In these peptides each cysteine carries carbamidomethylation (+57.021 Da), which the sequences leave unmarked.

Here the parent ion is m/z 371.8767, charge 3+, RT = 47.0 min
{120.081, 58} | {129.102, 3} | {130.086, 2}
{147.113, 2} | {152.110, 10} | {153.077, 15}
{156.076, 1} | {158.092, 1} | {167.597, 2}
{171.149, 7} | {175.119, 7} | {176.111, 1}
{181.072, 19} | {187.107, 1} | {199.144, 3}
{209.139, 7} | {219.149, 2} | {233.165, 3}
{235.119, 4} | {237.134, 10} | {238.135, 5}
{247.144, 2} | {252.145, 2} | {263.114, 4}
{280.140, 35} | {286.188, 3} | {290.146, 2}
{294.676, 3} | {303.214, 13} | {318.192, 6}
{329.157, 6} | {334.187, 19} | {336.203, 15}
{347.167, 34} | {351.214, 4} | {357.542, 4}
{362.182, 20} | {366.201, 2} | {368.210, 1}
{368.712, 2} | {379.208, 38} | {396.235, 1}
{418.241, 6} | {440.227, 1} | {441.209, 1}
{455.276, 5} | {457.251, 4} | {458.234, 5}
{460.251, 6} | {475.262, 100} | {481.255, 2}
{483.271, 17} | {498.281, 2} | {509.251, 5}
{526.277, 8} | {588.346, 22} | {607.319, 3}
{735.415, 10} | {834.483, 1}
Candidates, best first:
* (+43.01)-HVVFIGDRK [good, 90%]
Modifications: carbamylation on the N-terminus
Formula: C50H80N16O13
Theoretical neutral mass: 1112.6091 Da
Error: -0.7 ppm
Bond coverage: 8 of 8
From protein: 40S ribosomal protein S7 (LOC113494209, A0A7E5VIY2)
Position in protein: 87-95
Peak annotations: 475.262 y4+; 120.081 immonium F; 379.208 b3+; 280.140 b2+; 588.346 y5+; 181.072 b1+; 153.077 a1+; 303.214 y2+; 735.415 y6+; 152.110 y2++; 526.277 b4+; 171.149 int(VV-CO); 418.241 y3+; 329.157 int(GDR); 458.234 y4-NH3+; 238.135 y4++; 457.251 y4-H2O+; 351.214 a3+; 286.188 y2-NH3+; 294.676 y5++; 129.102 y1-H2O+; 199.144 int(VV); 219.149 int(VF-CO); 252.145 a2+; 366.201 parent-NH3+++; 498.281 a4+; 147.113 y1+; 130.086 y1-NH3+; 247.144 int(VF); 368.210 y6++; 834.483 y7+

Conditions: The sample was sourced from Trichoplusia ni. Sample conditions: strain: High Five cells; material: purified recombinant human UBR4/KCMF1/CALM1 complex with copurified insect proteins; extract: HisTrap affinity and size-exclusion purification. enzyme=trypsin. Fragmentation by HCD; spectra measured on Orbitrap Exploris 480.